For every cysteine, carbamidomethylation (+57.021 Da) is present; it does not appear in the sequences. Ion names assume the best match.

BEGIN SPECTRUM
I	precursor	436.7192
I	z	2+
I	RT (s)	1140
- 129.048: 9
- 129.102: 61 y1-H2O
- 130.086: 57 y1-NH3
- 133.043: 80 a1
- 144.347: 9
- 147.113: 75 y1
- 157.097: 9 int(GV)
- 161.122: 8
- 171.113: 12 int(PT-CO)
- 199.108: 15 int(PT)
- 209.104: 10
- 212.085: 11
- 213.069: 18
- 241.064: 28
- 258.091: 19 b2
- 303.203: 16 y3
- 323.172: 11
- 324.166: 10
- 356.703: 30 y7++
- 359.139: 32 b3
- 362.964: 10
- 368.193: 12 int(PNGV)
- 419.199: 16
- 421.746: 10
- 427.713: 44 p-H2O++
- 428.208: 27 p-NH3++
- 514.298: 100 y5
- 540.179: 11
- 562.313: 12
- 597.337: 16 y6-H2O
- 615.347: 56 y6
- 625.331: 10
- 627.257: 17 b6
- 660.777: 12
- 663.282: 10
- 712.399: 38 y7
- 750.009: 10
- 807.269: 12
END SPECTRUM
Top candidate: CPTPNGVK
P(correct): 99%
PTMs: only the fixed ones
Matched intensity: 76%
Bond coverage: 6 of 7
Protein: Uncharacterized protein LOC113501333 (LOC113501333, A0A7E5WC01)
Organism: Trichoplusia ni
Neutral mass: 871.424 Da

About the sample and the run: In terms of species, the sample is from Trichoplusia ni. The proteins were cleaved with trypsin. Instrument: Orbitrap Exploris 480, HCD.